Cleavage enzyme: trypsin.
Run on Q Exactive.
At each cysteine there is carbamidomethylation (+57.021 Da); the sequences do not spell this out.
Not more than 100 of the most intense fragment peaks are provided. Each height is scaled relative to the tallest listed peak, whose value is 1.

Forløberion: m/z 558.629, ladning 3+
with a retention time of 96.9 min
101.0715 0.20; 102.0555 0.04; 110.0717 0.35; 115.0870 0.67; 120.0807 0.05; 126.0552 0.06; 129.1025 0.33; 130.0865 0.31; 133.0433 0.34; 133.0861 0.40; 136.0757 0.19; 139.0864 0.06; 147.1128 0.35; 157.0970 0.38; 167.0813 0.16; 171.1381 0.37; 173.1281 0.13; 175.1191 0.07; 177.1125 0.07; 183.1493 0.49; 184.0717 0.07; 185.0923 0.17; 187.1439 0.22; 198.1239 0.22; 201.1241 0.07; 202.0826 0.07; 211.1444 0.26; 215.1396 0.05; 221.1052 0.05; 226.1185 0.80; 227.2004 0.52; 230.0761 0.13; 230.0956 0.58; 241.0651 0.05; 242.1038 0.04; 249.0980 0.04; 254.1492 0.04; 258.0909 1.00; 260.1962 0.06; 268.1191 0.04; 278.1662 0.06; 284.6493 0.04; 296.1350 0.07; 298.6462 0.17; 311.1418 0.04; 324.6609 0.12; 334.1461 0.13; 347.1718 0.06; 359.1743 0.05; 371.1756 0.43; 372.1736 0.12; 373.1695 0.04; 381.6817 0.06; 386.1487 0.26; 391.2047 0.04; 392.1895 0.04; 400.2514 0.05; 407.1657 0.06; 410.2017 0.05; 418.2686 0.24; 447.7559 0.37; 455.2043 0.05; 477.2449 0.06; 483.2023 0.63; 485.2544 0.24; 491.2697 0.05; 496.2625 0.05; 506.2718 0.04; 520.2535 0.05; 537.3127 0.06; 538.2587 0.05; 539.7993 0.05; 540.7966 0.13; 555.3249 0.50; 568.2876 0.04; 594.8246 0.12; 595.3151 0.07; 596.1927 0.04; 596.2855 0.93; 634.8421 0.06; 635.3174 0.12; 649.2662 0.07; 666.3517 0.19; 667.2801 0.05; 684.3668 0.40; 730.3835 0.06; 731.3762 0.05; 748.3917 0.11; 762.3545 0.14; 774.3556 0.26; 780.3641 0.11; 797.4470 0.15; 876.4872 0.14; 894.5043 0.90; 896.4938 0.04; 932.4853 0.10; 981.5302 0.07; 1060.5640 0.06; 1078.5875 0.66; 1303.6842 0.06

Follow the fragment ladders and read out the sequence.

Precursor record: m/z 558.629 | charge 3+ | neutral mass 1672.865 Da.

From the C-terminus, the y series, with water plus one proton (19.018) as its origin:
y1 147.1128: +128.0950 = K
y2 260.1962: +113.0834 = L/I
y4 418.2686: +158.0724 = tentatively A + S, or G + T, order unknown
y5 555.3249: +137.0563 = H
y6 684.3668: +129.0419 = E
y7 797.4470: +113.0802 = L/I
y8 894.5043: +97.0573 = P
y9 981.5302: +87.0259 = S
y10 1078.5875: +97.0573 = P
y12 1303.6842: +225.0967 = tentatively P + Q, order unknown
Last y ion to MH+: 370.19 = an unresolved gap

b ladder, starting at 1.007 for a proton, read from the N-terminus:
b2 211.1444: +210.1371 = tentatively L/I + P, order unknown
b3 371.1756: +160.0312 = C(+57.02)
b5 596.2855: +225.1099 = tentatively P + Q, order unknown
b7 780.3641: +184.0786 = tentatively P + S, order unknown

Partial sequence: [210.1371 Da]C[225.1099 Da]PSPLEH[158.0724 Da]LK. L is written for L/I.

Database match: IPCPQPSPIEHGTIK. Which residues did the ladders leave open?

210.1371 = IP (calculated 210.137)
225.1099 = PQ (calculated 225.111)
158.0724 = GT (calculated 158.069)
Calculated mass 1672.861 Da; observed 1672.865 Da.

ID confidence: secure, 98%
Fragment assignments: 101.0715 = immonium Q, 102.0555 = immonium E, 110.0717 = immonium H, 129.1025 = y1-H2O, 130.0865 = y1-NH3, 133.0433 = immonium C(cam), 147.1128 = y1, 157.0970 = int. PS-CO, 167.0813 = int. PS-H2O, 183.1493 = a2, 185.0923 = int. PS, 187.1439 = int. TI-CO, 198.1239 = int. PQ-CO, 201.1241 = y4-NH3++, 211.1444 = b2, 215.1396 = int. TI, 226.1185 = int. PQ, 230.0956 = int. PC-CO, 258.0909 = int. PC, 260.1962 = y2, 278.1662 = y5++, 296.1350 = int. HGT, 371.1756 = b3, 386.1487 = int. CPQ, 400.2514 = y4-H2O, 410.2017 = int. PQPS, 418.2686 = y4, 447.7559 = y8++, 477.2449 = int. PIEH, 483.2023 = int. PCPQ, 491.2697 = y9++, 537.3127 = y5-H2O, 539.7993 = y10++, 555.3249 = y5, 568.2876 = a5, 594.8246 = y11-H2O++, 595.3151 = y11-NH3++, 596.2855 = b5, 635.3174 = int. PIEHGT, 666.3517 = y6-H2O, 684.3668 = y6, 762.3545 = b7-H2O, 780.3641 = b7, 797.4470 = y7, 876.4872 = y8-H2O, 894.5043 = y8, 981.5302 = y9, 1060.5640 = y10-H2O, 1078.5875 = y10, 1303.6842 = y12